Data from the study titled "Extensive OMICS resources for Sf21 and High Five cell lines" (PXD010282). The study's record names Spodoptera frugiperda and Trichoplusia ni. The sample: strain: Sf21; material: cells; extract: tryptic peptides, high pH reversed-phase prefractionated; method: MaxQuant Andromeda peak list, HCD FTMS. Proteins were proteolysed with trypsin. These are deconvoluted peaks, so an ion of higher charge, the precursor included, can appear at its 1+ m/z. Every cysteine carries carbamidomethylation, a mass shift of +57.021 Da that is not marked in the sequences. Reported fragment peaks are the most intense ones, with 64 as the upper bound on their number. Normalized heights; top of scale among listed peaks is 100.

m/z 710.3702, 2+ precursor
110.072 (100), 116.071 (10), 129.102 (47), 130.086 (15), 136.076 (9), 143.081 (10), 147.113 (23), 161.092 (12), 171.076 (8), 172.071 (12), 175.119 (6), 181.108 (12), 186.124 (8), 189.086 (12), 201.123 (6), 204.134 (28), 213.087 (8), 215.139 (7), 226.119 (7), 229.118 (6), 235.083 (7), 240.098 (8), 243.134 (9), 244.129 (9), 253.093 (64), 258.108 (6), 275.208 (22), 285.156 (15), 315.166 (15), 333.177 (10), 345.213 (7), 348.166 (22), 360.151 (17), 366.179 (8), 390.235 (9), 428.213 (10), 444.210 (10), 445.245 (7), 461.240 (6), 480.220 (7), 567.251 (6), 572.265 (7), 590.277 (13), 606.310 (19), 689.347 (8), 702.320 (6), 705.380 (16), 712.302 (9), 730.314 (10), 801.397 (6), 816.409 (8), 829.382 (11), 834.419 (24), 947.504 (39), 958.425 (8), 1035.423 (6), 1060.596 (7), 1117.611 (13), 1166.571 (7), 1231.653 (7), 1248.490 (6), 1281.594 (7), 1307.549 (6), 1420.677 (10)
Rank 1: STNGLLEVSEDKK
Confidence: near certain, 99%
Formula: C59H102N16O24; Calculated mass: 1418.7253 Da; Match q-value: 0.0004; From protein: La protein homolog (LOC118273541, A0A2H1VAV5); Residues: 90-102; Measured neutral mass: 1418.726 Da
Peaks accounted for:
y1-H2O	129.10
y1-NH3	130.09
y1	147.11
a2	161.09
b2-H2O	171.08
b2	189.09
y2	275.21
int(NGL)	285.16
b4	360.15
y3	390.24
y5	606.31
y6	705.38
y7-H2O	816.41
y7	834.42
y8	947.50
y9	1060.60
y10	1117.61
y11	1231.65